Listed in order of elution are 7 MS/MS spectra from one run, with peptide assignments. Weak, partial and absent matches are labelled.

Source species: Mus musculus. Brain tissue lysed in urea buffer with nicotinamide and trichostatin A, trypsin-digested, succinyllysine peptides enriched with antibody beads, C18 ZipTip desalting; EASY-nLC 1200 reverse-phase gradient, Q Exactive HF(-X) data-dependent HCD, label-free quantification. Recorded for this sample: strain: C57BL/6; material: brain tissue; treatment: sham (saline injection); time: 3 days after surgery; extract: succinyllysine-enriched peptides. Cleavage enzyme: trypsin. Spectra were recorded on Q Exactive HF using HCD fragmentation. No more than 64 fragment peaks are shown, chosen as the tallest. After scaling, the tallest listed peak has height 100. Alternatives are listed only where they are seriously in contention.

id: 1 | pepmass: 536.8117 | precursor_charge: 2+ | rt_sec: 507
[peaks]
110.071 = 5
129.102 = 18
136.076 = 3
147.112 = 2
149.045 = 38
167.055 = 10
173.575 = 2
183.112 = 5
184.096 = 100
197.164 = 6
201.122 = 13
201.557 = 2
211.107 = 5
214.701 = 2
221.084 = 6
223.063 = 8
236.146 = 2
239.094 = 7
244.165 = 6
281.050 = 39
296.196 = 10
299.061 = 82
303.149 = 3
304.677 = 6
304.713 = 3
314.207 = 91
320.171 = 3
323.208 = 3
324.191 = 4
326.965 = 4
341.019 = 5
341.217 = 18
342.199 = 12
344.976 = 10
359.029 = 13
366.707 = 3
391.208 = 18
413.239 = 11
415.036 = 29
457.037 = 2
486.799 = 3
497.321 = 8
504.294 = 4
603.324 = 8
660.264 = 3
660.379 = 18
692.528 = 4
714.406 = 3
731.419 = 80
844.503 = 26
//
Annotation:
| m/z | ion |
|---|---|
| 147.112 | y1 |
| 244.165 | y2 |
| 341.217 | y3 |
| 497.321 | y4 |
| 660.379 | y5 |
| 731.419 | y6 |
| 844.503 | y7 |
| 342.199 | b2 |
| 413.239 | b3 |
| 366.707 | b5++ |
| 129.102 | y1-H2O |
| 323.208 | y3-H2O |
| 324.191 | b2-H2O |
| 714.406 | b5-H2O |
| 201.122 | a1 |
| 314.207 | a2 |
| 391.208 | int(AYR) |
| 504.294 | int(LAYR) |
| 136.076 | imm. Y |
Interpretation: K[+100.0160]LAYRPPK (0.99)

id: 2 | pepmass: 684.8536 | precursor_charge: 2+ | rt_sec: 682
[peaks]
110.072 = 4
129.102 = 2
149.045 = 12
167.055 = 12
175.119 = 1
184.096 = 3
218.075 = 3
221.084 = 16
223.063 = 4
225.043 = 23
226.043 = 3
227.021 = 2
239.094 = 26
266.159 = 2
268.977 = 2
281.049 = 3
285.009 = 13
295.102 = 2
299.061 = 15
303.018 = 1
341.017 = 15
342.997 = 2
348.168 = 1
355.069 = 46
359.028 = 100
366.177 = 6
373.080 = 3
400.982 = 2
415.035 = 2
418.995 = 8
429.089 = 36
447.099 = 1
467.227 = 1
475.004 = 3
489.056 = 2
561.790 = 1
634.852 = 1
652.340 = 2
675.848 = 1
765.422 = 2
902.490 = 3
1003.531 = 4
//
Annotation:
| m/z | ion |
|---|---|
| 175.119 | y1 |
| 652.340 | y6 |
| 765.422 | y7 |
| 902.490 | y8 |
| 1003.531 | y9 |
| 366.177 | b2 |
| 467.227 | b3 |
| 561.790 | y10-H2O++ |
| 348.168 | b2-H2O |
| 675.848 | p-H2O++ |
| 110.072 | imm. H |
Interpretation: K[+100.0160]HTHLSVSFGR (0.90)

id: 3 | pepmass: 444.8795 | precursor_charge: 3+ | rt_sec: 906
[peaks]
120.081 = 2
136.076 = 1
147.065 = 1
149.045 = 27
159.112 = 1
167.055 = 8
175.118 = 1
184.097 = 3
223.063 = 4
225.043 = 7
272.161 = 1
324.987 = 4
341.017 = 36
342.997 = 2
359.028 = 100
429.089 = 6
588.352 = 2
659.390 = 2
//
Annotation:
| m/z | ion |
|---|---|
| 175.118 | y1 |
| 120.081 | imm. F |
| 136.076 | imm. Y |
Interpretation: EFSVYMTKDGR (0.60)

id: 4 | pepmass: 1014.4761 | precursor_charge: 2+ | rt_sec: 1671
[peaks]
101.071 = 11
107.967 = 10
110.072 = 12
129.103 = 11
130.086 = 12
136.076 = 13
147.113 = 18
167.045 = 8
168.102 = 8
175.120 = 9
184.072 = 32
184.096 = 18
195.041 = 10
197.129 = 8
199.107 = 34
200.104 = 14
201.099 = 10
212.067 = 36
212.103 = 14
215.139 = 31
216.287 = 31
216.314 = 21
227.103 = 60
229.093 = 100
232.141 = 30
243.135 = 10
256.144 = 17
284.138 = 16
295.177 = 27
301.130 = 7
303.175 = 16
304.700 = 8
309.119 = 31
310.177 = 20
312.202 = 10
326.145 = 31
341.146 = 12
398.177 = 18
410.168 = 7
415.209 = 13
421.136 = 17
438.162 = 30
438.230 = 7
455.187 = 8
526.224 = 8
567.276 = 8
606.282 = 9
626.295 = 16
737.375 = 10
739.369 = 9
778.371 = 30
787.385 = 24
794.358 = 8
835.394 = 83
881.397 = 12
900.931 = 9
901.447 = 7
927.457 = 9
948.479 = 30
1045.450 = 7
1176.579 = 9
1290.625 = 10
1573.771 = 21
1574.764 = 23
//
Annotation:
| m/z | ion |
|---|---|
| 147.113 | y1 |
| 310.177 | y2 |
| 438.230 | y3 |
| 567.276 | y4 |
| 778.371 | y6 |
| 835.394 | y7 |
| 948.479 | y8 |
| 1176.579 | y9 |
| 1290.625 | y10 |
| 1573.771 | y12 |
| 787.385 | y12++ |
| 229.093 | b2 |
| 326.145 | b3 |
| 455.187 | b4 |
| 129.103 | y1-H2O |
| 130.086 | y1-NH3 |
| 212.067 | b2-NH3 |
| 309.119 | b3-NH3 |
| 438.162 | b4-NH3 |
| 201.099 | a2 |
| 199.107 | int(PE-CO) |
| 212.103 | int(NP) |
| 227.103 | int(PE) |
| 256.144 | int(PW-CO) |
| 284.138 | int(PW) |
| 301.130 | int(WN) |
| 341.146 | int(NPE) |
| 626.295 | int(PWNK[+100.0160]) |
| 101.071 | imm. Q |
| 136.076 | imm. Y |
| 1574.764 | y12 M+1 |
Interpretation: NNPEPWNK[+100.0160]LGPNEQYK (0.99)

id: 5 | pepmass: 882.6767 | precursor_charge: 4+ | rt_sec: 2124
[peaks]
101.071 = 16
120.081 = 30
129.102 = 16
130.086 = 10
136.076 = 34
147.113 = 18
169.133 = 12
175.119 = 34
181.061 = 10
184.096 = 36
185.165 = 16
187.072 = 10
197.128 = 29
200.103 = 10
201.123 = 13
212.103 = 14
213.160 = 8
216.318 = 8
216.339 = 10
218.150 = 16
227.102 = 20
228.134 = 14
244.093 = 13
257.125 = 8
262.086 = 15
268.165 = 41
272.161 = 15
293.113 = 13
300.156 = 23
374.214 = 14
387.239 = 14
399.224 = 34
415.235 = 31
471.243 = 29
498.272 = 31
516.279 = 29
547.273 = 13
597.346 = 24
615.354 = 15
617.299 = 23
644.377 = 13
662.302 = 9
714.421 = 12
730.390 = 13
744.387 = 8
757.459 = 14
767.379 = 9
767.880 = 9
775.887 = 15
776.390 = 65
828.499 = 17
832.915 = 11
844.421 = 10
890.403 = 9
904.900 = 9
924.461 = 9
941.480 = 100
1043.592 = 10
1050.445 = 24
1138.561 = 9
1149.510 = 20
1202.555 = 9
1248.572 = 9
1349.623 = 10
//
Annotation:
| m/z | ion |
|---|---|
| 175.119 | y1 |
| 644.377 | y5 |
| 757.459 | y6 |
| 828.499 | y7 |
| 1043.592 | y9 |
| 744.387 | y14++ |
| 300.156 | b2 |
| 399.224 | b3 |
| 201.123 | a1 |
| 272.161 | a2 |
| 101.071 | imm. Q |
Interpretation: K[+100.0160]AVLASM[+15.9949]DNENMHTPDIGGQGTTSQAIQDIIR (0.45); or K[+100.0160]AVLASMDNENM[+15.9949]HTPDIGGQGTTSQAIQDIIR (0.40)
Too few site-determining ions to place the modification firmly.

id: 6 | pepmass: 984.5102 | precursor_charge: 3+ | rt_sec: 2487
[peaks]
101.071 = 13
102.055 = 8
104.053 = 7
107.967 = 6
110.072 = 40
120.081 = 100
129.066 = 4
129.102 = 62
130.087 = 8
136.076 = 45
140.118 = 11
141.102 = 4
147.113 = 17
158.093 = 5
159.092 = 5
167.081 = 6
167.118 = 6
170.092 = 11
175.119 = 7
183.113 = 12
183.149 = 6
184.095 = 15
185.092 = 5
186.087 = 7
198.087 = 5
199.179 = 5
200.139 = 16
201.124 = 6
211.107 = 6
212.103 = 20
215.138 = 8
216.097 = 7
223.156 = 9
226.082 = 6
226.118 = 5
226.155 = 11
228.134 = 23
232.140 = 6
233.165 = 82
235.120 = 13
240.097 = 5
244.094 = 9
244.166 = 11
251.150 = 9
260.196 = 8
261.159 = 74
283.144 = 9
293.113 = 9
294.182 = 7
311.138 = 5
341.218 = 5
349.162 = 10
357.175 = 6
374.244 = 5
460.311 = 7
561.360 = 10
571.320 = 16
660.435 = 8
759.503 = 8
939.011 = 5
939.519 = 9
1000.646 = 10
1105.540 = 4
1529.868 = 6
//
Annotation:
| m/z | ion |
|---|---|
| 147.113 | y1 |
| 260.196 | y2 |
| 460.311 | y4 |
| 561.360 | y5 |
| 660.435 | y6 |
| 759.503 | y7 |
| 1000.646 | y10 |
| 939.011 | y18++ |
| 261.159 | b2 |
| 374.244 | b3 |
| 129.102 | y1-H2O |
| 130.087 | y1-NH3 |
| 233.165 | a2 |
| 101.071 | int(AG-CO) |
| 129.066 | int(AG) |
| 158.093 | int(NA-CO) |
| 183.113 | int(VT-H2O) |
| 186.087 | int(NA) |
| 200.139 | int(LN-CO) |
| 201.124 | int(VT) |
| 212.103 | int(NP) |
| 216.097 | int(NE-CO) |
| 226.082 | int(NE-H2O) |
| 228.134 | int(LN) |
| 235.120 | int(PH) |
| 244.094 | int(NE) |
| 341.218 | int(GAIV) |
| 349.162 | int(PHN) |
| 357.175 | int(LNE) |
| 102.055 | imm. E |
| 104.053 | imm. M |
| 110.072 | imm. H |
| 120.081 | imm. F |
| 939.519 | y18++ M+1 |
Interpretation: LFLNEDDK[+100.0160]PHNPM[+15.9949]VNAGAIVVTSLIK (0.90)

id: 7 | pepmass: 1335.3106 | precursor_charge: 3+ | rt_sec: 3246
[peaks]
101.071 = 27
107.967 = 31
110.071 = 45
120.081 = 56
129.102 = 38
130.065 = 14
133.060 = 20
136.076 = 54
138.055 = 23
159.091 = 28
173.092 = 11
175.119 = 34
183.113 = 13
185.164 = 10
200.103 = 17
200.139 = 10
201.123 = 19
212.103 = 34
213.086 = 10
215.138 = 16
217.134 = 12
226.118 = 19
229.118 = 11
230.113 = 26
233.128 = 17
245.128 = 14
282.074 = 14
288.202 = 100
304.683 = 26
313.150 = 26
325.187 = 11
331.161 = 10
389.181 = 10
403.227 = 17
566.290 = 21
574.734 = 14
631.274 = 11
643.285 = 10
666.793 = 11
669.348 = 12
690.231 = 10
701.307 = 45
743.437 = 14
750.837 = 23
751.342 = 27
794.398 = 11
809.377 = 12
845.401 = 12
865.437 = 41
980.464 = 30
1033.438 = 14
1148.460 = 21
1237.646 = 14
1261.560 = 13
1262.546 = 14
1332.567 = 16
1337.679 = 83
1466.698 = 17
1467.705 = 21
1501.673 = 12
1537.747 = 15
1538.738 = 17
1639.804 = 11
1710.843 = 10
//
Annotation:
| m/z | ion |
|---|---|
| 175.119 | y1 |
| 288.202 | y2 |
| 403.227 | y3 |
| 566.290 | y4 |
| 794.398 | y5 |
| 865.437 | y6 |
| 980.464 | y7 |
| 1337.679 | y10 |
| 669.348 | y10++ |
| 1466.698 | y11 |
| 1537.747 | y12 |
| 229.118 | b2 |
| 643.285 | b5 |
| 1033.438 | b8 |
| 1148.460 | b9 |
| 574.734 | b9++ |
| 1261.560 | b10 |
| 631.274 | b10++ |
| 1332.567 | b11 |
| 666.793 | b11++ |
| 809.377 | b14++ |
| 701.307 | b12-H2O++ |
| 1501.673 | b13-NH3 |
| 750.837 | b13-H2O++ |
| 751.342 | b13-NH3++ |
| 201.123 | a2 |
| 173.092 | int(AT) |
| 212.103 | int(TQ-H2O) |
| 215.138 | int(LT) |
| 217.134 | int(PF-CO) |
| 230.113 | int(TQ) |
| 245.128 | int(PF) |
| 313.150 | int(TQT-H2O) |
| 331.161 | int(TQT) |
| 101.071 | imm. Q |
| 110.071 | imm. H |
| 120.081 | imm. F |
| 136.076 | imm. Y |
| 1467.705 | y11 M+1 |
| 1538.738 | y12 M+1 |
Interpretation: VENHYDFQDIASVVALTQTYATAEPFIDAK[+100.0160]YDIR (0.99)